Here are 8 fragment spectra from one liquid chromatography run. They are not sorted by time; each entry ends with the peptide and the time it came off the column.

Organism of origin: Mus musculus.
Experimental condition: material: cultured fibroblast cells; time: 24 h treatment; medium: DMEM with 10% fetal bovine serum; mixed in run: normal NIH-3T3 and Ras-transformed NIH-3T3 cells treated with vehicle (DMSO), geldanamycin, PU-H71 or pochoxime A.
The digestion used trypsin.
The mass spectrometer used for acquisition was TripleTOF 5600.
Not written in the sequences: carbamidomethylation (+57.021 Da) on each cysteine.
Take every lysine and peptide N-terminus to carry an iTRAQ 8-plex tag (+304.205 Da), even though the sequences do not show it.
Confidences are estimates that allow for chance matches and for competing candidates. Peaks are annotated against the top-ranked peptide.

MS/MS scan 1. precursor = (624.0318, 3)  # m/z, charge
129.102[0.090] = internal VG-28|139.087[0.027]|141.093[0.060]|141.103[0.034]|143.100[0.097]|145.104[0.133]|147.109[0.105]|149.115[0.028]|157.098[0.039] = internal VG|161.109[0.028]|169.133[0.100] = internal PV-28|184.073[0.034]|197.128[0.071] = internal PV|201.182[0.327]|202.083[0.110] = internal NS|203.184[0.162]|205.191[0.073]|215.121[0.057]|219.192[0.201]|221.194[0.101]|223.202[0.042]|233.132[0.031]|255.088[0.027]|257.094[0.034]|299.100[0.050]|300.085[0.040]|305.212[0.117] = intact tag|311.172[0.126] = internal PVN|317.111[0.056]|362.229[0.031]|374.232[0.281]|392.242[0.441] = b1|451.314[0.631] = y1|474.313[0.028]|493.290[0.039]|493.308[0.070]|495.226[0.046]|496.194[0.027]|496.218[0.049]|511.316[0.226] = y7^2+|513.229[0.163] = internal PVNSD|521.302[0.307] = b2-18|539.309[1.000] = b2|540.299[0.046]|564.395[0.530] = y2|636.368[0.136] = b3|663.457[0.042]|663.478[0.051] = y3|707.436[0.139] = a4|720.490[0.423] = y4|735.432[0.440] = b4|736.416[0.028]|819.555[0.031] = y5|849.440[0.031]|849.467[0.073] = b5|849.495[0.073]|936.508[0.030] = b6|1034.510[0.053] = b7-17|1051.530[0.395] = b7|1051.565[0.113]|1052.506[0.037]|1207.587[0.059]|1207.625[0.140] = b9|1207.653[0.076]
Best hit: SFPVNSDVGVLK
Est. probability: 99%
Next best: none
Retention time: 33.4 min

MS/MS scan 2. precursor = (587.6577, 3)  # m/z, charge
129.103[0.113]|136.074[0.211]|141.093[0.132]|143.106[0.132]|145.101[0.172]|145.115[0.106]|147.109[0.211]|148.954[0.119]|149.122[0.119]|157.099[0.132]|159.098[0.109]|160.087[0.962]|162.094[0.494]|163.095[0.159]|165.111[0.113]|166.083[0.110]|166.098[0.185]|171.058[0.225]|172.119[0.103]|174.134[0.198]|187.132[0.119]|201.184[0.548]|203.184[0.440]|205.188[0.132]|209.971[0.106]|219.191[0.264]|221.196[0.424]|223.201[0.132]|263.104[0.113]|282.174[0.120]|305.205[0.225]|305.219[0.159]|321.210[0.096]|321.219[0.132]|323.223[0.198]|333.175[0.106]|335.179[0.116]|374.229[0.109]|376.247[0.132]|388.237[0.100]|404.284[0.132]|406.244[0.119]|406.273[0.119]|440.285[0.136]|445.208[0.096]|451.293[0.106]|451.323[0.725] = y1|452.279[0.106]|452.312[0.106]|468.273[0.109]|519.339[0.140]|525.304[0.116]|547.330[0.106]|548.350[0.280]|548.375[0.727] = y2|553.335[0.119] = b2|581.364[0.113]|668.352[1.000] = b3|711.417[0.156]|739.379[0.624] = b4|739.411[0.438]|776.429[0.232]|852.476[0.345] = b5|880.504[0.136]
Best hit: TFDAIVM[+15.9949]DPK
Est. probability: 90%
Next best: none
Retention time: 31.4 min

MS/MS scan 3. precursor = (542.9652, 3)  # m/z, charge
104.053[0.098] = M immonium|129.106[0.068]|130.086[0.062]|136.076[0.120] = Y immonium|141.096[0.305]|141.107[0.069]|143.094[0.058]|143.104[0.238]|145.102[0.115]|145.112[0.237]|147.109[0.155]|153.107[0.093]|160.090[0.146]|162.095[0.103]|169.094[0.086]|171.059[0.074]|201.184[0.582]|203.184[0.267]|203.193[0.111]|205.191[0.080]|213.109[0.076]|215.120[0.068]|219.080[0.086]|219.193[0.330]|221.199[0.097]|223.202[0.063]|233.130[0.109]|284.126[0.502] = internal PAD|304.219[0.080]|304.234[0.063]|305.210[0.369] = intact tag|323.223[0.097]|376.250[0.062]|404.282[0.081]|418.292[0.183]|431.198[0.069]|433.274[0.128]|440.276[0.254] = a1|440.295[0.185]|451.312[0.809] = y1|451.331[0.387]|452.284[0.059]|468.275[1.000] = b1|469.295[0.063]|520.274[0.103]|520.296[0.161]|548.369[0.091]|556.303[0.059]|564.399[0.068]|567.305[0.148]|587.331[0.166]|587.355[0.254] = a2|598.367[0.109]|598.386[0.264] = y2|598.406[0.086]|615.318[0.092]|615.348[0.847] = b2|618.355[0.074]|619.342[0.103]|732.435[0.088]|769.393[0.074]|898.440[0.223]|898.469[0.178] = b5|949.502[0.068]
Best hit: YFPADMFK
Est. probability: 99%
Next best: none
Retention time: 41.4 min

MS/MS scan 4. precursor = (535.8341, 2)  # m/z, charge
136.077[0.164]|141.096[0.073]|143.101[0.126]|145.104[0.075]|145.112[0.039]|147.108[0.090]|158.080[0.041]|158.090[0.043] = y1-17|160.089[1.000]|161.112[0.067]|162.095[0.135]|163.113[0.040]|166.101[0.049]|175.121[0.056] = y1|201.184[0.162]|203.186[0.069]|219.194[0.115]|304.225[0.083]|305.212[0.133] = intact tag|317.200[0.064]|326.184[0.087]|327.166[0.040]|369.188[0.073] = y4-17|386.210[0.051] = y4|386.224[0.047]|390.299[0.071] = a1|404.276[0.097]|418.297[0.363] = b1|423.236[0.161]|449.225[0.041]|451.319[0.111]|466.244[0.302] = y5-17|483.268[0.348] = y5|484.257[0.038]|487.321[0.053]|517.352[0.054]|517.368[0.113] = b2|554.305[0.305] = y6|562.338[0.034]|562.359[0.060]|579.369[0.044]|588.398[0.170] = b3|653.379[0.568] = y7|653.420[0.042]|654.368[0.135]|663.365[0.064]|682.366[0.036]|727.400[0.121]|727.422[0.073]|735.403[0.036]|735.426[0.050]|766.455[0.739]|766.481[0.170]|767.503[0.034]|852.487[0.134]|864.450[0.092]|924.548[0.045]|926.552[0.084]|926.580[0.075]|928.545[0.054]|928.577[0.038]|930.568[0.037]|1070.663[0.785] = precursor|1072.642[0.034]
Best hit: IVAPPGGR
Est. probability: 99%
Next best: none
Retention time: 18.2 min

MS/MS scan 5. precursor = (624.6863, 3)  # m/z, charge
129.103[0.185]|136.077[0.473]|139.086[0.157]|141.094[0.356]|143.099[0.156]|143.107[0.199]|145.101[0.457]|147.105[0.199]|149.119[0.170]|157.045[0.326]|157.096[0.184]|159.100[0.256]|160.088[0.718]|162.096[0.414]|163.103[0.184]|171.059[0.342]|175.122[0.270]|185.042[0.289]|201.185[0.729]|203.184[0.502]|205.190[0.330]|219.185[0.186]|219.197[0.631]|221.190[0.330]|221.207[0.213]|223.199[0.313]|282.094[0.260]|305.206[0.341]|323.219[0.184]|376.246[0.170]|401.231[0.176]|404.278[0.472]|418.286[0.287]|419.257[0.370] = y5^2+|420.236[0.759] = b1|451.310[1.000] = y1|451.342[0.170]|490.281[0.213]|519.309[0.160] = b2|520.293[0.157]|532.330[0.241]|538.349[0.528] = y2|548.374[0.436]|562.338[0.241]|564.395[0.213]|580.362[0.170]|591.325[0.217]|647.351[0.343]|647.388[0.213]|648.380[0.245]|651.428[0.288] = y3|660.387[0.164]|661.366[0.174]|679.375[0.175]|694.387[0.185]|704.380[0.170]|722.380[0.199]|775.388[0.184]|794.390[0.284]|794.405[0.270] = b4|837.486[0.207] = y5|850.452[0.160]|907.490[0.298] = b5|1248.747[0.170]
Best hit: DVQM[+15.9949]LQDAISK
Est. probability: 99%
Next best: none
Retention time: 32.1 min

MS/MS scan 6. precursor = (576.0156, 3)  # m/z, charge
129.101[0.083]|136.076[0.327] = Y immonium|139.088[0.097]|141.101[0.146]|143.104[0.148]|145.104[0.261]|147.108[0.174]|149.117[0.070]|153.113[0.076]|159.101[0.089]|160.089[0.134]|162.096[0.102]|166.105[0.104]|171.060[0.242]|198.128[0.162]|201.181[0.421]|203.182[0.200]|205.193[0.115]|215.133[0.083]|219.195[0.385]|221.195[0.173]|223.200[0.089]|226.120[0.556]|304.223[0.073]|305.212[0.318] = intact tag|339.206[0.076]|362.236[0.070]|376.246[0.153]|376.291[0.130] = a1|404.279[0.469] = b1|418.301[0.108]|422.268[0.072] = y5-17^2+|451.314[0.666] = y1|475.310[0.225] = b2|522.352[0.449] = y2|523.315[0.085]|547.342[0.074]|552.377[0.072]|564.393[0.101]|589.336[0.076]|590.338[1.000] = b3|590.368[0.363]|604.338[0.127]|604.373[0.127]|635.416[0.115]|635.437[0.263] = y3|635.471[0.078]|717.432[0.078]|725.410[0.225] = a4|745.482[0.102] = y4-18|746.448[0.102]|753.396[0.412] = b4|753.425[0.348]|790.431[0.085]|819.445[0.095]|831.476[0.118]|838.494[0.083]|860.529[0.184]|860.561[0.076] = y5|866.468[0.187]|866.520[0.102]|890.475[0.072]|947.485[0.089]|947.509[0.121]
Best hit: VADYIPQLAK
Est. probability: 99%
Next best: none
Retention time: 40.6 min

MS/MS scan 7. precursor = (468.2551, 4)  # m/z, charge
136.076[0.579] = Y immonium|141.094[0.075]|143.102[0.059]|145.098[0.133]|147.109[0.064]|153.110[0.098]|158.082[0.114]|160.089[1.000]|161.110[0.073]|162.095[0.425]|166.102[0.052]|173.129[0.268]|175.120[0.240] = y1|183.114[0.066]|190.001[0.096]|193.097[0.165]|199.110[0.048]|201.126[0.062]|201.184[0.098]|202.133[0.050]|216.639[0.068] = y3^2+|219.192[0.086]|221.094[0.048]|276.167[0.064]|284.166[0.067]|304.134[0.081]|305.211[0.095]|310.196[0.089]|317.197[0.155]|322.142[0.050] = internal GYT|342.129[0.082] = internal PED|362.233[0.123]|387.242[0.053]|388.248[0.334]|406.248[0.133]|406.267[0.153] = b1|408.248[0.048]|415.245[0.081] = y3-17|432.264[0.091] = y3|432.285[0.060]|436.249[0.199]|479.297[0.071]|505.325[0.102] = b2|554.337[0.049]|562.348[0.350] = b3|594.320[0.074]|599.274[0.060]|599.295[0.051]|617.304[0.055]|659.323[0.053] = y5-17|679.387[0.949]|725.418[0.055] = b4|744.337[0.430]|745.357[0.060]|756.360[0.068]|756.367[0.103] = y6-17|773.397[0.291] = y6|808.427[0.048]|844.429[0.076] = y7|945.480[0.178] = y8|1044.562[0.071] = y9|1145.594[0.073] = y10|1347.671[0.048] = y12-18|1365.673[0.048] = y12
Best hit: TVGYTVTAPEDTRR
Est. probability: 99%
Next best: none
Retention time: 20.1 min

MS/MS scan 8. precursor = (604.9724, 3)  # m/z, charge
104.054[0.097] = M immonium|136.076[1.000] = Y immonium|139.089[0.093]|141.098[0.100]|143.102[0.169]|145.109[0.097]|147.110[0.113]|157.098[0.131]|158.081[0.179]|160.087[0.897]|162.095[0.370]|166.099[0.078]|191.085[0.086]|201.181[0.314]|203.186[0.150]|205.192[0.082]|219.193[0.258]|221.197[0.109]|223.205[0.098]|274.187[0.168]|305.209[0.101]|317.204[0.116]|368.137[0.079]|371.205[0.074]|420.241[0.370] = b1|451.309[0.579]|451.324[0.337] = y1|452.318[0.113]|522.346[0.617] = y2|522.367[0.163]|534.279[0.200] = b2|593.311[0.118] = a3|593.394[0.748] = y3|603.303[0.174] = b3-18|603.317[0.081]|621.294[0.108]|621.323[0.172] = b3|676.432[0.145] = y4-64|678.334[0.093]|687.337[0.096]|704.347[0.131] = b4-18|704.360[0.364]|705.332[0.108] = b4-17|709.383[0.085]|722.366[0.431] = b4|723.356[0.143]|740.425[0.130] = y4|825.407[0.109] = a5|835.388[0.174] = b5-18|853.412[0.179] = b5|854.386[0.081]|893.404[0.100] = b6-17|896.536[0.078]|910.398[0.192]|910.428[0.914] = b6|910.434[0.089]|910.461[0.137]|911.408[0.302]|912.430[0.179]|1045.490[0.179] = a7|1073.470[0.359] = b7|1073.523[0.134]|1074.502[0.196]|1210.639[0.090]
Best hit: DNSTMGYM[+15.9949]AAK
Est. probability: 99%
Next best: none
Retention time: 17.3 min